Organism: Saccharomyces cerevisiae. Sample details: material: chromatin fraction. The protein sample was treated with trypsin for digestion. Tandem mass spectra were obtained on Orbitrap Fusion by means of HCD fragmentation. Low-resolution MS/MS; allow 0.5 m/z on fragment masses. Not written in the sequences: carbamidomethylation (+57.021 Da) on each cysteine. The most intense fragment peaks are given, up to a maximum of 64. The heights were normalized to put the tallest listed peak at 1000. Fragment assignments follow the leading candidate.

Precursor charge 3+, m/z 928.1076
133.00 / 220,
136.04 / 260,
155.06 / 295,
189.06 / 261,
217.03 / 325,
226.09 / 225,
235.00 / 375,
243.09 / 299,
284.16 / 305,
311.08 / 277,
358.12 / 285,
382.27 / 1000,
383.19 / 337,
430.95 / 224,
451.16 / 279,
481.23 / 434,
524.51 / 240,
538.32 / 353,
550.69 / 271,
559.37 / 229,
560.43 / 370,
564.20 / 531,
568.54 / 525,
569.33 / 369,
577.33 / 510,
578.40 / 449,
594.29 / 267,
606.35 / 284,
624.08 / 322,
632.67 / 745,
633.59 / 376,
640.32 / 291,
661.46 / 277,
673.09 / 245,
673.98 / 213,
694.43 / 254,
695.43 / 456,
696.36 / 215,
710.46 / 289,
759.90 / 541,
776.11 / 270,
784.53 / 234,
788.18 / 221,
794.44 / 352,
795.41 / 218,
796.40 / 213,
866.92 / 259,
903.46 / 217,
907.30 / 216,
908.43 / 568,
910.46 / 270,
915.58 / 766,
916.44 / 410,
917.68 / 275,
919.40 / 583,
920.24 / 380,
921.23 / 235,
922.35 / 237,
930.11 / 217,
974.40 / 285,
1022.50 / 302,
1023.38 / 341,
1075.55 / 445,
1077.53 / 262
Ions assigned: immonium Y 136.04 | y1 155.06 | a2 189.06 | b2 217.03 | b4^2 226.09 | y3 311.08 | y4 382.27 | y4+i 383.19 | b4 451.16 | y5 481.23 | y10^2 538.32 | b5 564.20 | y6 594.29 | b11^2 632.67 | y7 695.43 | y7+i 696.36 | y14^2 710.46 | y15^2 759.90 | b7 794.44 | b7+i 795.41 | b8 907.30 | y9 915.58 | y9+i 916.44 | precursor-H2O^3 922.35 | b9 1022.50 | y10 1075.55
Peptide call: SEPHITELDNQVGDGDCGYTLVAGVK(+8.01), 0.99
Calculated monoisotopic mass: 2781.3007 Da
Share of listed intensity explained: 46%
Bond coverage: 16 of 25
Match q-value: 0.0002
Protein's organism: Saccharomyces cerevisiae
Measured neutral mass: 2781.301 Da